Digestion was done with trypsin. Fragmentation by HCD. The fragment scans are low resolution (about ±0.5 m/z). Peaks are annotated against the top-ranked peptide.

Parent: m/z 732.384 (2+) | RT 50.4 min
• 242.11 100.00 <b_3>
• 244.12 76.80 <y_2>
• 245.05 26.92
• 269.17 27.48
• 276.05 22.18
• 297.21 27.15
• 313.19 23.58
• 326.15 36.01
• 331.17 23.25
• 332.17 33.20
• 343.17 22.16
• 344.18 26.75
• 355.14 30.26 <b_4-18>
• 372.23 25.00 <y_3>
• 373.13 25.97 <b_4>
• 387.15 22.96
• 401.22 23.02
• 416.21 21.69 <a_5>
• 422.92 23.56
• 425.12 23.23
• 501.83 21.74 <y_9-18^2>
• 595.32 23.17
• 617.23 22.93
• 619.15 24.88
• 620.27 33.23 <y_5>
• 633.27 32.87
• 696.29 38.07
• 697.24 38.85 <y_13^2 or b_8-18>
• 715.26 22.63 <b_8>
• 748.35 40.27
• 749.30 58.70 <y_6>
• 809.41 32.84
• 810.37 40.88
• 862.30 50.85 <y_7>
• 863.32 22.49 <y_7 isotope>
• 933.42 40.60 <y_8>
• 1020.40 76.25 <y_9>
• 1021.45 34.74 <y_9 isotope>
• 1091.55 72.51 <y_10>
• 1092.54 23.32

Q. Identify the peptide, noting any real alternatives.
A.
- AGLMASALETFQPK - 0.99

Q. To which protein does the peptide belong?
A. Anthranilate phosphoribosyltransferase (trpD, P03947), residues 198 to 211.

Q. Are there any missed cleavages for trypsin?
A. The peptide contains none.

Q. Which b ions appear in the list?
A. b3, b4 and b8.